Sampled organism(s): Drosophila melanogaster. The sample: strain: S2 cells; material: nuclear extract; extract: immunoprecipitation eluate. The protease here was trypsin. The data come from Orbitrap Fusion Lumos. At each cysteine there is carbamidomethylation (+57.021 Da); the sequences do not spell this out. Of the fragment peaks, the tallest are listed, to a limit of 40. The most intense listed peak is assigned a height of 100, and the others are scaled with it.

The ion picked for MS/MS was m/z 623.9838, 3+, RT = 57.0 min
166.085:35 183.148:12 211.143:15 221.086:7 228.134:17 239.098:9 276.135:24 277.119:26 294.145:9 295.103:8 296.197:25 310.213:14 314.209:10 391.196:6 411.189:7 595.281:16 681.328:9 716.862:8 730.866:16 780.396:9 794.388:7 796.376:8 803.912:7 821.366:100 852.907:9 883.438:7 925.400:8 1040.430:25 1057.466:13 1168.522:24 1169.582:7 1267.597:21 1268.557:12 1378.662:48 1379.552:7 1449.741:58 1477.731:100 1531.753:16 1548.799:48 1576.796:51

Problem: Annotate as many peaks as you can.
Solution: y1 +F (166.09), y2 +Q (294.15), b3 +KFD (391.20), b5 +GF (595.28), b8 +SNE (925.40), b9 +D (1040.43), b10 +K (1168.52), b12 +PL (1378.66), b13 +V (1477.73), b14 +V (1576.80), y2-H2O (276.14), y2-NH3 (277.12), b12-NH3++ (681.33), b14-NH3++ (780.40), a13 (1449.74), a14 (1548.80), int PL-CO (183.15), int PL (211.14), int VQ (228.13), int PLV (310.21)

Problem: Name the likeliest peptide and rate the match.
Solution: KFDGFSNEDKPLVVQF [very high, 99%]